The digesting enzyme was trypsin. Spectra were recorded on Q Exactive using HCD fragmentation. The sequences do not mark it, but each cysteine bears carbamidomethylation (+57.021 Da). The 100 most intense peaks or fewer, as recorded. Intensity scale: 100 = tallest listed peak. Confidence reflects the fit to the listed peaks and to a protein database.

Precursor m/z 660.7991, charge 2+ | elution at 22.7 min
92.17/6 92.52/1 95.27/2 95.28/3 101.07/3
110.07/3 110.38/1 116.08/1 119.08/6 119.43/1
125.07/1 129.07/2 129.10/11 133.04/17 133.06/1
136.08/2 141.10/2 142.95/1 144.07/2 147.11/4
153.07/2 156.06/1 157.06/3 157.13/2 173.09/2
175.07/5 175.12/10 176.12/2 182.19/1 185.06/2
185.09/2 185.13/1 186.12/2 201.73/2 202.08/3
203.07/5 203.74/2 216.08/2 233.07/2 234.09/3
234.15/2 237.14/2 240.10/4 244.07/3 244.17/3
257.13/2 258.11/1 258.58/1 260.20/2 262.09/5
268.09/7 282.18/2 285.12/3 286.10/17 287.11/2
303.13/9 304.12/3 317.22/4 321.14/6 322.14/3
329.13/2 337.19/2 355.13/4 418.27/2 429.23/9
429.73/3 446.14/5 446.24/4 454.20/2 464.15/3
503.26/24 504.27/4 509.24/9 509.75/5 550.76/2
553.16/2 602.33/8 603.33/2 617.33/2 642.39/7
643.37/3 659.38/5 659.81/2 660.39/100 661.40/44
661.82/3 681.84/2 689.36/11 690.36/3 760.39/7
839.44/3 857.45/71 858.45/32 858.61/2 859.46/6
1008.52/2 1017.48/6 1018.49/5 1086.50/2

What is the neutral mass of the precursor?
With 1.00728 as the proton mass, (m/z − 1.00728) × 2 = 1319.584 Da.

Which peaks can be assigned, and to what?
y1 +R = 175.12; y4 +PSS = 446.24; y5 +G = 503.26; y6 +V = 602.33; y7 +S = 689.36; y8 +A = 760.39; y9 +P = 857.45; y9^2+ = 429.23; y10 +C = 1017.48; y10^2+ = 509.24; b2 +DS = 203.07; b3 +T = 304.12; b4 +C = 464.15; y9-H2O = 839.44; b2-H2O = 185.06; b3-H2O = 286.10; b4-H2O = 446.14; a2 = 175.07; int PS = 185.09; int TC-CO = 234.09; int TC-H2O = 244.07; int TC = 262.09; int CPA = 329.13; imm. C(cam) = 133.04; y1 isotope = 176.12; b3-H2O isotope = 287.11; y9^2+ isotope = 429.73; y5 isotope = 504.27; y10^2+ isotope = 509.75; y6 isotope = 603.33; y7 isotope = 690.36; y9 isotope = 858.45; y9 2nd isotope = 859.46; y10 isotope = 1018.49

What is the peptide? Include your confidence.
#1 DSTCPASVGPSSR (prob. 0.99)

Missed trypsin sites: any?
None.